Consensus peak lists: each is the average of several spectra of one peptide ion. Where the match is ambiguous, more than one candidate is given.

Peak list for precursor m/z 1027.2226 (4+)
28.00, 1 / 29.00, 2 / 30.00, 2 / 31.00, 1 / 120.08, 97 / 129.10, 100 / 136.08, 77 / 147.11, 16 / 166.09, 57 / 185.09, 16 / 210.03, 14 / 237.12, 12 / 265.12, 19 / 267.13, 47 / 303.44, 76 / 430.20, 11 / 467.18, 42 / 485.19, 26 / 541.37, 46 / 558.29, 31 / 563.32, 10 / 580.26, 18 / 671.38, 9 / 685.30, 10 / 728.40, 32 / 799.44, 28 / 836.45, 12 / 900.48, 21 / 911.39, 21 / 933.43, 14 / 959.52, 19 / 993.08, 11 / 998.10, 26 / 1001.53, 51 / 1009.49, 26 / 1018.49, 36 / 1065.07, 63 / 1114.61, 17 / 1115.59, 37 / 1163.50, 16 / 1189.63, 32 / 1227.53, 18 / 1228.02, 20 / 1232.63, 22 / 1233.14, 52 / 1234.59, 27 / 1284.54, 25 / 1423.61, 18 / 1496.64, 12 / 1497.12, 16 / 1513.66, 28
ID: GNTSLYDHNDNTSDYSKNGAGIENYNFITTAGLKYTF [90%]
Mods: none | Elemental formula: C180H261N47O64 | Monoisotopic mass: 4104.8613 Da | Stretches of unproven order: G1-E23, Y25-F27
What each peak is: 120.08 -> immonium F, 136.08 -> immonium Y, 166.09 -> y1, 267.13 -> y2, 430.20 -> y3, 467.18 -> internal TSDY, 558.29 -> y4, 671.38 -> y5, 728.40 -> y6, 799.44 -> y7, 900.48 -> y8, 998.10 -> b27^3+, 1001.53 -> y9, 1114.61 -> y10, 1227.53 -> b23^2+, 1228.02 -> b23^2+ 13C, 1284.54 -> b24^2+, 1496.64 -> b27^2+, 1497.12 -> b27^2+ 13C

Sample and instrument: Sample origin: Escherichia coli. Fragmentation technique: HCD.